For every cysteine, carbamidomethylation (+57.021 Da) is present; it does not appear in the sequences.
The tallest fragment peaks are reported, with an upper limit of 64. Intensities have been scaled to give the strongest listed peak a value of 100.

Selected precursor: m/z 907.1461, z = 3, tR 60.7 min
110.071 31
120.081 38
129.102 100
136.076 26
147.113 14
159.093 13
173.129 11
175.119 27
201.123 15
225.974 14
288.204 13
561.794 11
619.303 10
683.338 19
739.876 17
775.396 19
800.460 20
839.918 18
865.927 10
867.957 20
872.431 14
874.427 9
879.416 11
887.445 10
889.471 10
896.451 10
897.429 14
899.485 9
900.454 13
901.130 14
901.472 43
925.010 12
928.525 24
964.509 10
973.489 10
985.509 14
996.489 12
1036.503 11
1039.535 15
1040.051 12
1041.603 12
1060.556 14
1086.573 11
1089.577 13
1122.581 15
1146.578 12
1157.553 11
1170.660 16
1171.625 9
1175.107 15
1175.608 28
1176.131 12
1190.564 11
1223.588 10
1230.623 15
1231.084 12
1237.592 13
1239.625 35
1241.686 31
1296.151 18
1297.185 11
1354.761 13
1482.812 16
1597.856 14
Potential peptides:
1. KIEGDVTEIHDQIAELQAQIAELR [confident]
Modified residues: none
Formula: C117H195N33O41
Calculated monoisotopic mass: 2718.4188 Da
Cleavages seen: 17 of 23
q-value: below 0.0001
Neutral mass: 2718.416 Da
Peaks accounted for:
* 175.12 = y1
* 288.20 = y2
* 800.46 = y7
* 928.53 = y8
* 1041.60 = y9
* 1170.66 = y10
* 1241.69 = y11
* 1354.76 = y12
* 1482.81 = y13
* 1597.86 = y14
* 867.96 = y15^2+
* 1039.54 = y18^2+
* 1146.58 = y20^2+
* 1175.11 = y21^2+
* 1239.63 = y22^2+
* 1296.15 = y23^2+
* 872.43 = b8
* 985.51 = b9
* 1122.58 = b10
* 561.79 = b10^2+
* 1237.59 = b11
* 619.30 = b11^2+
* 683.34 = b12^2+
* 739.88 = b13^2+
* 775.40 = b14^2+
* 839.92 = b15^2+
* 896.45 = b16^2+
* 1230.62 = y22-H2O^2+
* 887.45 = b16-H2O^2+
* 901.13 = precursor-H2O^3+
* 901.47 = precursor-NH3^3+
* 173.13 = internal-VT-CO
* 201.12 = internal-VT
* 110.07 = H immonium
* 1175.61 = y21^2+ isotope

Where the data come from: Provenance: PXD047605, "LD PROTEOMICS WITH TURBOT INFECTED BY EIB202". The sample originates from Scophthalmus maximus. Conditions of this sample: material: liver lipid droplets; time: 48 hours post-injection; treatment: PBS injection (control). Digest: trypsin. Acquisition: HCD on Q Exactive HF.